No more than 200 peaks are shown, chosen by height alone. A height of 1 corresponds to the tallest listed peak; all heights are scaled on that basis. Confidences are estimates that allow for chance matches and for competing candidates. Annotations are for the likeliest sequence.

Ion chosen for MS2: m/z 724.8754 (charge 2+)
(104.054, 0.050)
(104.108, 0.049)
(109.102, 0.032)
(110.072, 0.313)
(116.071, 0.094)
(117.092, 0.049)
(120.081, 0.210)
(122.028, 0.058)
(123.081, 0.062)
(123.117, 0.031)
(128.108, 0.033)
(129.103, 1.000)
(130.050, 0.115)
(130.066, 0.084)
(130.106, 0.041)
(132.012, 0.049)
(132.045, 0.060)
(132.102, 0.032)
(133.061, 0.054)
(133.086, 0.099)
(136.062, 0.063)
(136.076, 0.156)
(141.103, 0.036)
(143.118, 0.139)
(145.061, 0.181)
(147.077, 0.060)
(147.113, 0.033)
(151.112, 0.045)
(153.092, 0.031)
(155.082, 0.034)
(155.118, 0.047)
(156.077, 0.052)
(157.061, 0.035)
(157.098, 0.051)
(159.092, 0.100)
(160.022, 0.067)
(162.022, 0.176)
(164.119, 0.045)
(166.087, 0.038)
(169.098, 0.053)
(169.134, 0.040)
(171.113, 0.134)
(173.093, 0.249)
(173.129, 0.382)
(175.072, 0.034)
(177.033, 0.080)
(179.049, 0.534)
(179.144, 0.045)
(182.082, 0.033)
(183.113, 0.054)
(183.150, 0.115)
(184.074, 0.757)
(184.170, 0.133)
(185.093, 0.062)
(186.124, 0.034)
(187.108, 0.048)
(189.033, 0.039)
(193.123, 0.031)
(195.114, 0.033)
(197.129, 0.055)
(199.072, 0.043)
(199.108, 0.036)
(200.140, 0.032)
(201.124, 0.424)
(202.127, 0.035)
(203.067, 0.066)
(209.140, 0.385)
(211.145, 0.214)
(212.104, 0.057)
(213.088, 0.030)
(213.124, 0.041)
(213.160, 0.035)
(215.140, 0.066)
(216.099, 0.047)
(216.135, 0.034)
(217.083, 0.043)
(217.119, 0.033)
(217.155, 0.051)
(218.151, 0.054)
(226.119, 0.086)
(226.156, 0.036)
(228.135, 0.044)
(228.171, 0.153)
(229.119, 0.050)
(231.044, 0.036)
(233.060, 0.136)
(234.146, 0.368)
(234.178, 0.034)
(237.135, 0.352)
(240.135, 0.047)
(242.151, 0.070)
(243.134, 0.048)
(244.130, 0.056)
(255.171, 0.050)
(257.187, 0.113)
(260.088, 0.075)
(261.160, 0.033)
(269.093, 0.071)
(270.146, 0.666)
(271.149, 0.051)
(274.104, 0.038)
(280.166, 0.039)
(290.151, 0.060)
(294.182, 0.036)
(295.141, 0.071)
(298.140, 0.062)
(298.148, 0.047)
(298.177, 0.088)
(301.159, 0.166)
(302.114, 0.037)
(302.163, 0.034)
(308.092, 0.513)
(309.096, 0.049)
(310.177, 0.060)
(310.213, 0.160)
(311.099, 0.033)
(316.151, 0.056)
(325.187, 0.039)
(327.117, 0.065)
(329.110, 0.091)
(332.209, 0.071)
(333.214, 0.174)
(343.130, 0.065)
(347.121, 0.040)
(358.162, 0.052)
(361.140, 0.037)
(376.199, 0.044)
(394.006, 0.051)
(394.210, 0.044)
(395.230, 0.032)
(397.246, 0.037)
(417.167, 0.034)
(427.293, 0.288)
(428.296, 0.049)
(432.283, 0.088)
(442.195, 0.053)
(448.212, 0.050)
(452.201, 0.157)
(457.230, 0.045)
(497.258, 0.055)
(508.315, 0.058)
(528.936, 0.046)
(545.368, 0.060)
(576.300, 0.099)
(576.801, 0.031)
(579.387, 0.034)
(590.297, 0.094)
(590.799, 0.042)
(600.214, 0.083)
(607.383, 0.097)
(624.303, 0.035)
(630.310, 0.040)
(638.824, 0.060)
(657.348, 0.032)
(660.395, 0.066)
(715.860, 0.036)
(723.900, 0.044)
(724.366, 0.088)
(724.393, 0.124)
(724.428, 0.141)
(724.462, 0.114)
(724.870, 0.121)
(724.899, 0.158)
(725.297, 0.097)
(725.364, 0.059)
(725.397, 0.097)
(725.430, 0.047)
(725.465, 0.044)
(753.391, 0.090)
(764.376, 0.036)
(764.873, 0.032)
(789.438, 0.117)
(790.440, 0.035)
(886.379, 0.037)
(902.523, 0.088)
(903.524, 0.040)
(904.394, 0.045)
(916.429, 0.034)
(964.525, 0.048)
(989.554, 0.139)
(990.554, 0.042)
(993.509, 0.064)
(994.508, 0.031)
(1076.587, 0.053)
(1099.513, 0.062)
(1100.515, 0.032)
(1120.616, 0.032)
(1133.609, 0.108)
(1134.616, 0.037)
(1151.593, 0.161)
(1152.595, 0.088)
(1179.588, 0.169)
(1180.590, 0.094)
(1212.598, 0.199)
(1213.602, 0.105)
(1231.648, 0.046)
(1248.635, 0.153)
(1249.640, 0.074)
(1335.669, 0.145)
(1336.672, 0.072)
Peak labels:
  234.146 y2
  333.214 y3
  432.283 y4
  545.368 y5
  660.395 y6
  789.438 y7
  902.523 y8
  989.554 y9
  1076.587 y10
  1133.609 y11
  1248.635 y12
  1335.669 y13
  201.124 b2
  316.151 b3
  904.394 b9
  216.135 y2-H2O
  217.119 y2-NH3
  183.113 b2-H2O
  298.140 b3-H2O
  442.195 b5-H2O
  886.379 b9-H2O
  173.129 a2
  202.127 b2 isotope
  790.440 y7 isotope
  903.524 y8 isotope
  990.554 y9 isotope
  1134.616 y11 isotope
  1249.640 y12 isotope
  1336.672 y13 isotope
Suggested sequence: ISDGSSLEDLVVKS - 99%
Chemical formula: C61H105N15O25; Mass error: -3.0 ppm; Bonds covered: 12 of 13; Protein's organism: Mus musculus; Observed mass: 1447.736 Da

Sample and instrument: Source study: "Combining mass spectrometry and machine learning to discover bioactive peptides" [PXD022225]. Source species: Mus musculus. Measurement was carried out with no protease digestion. Ion dissociation was performed by HCD.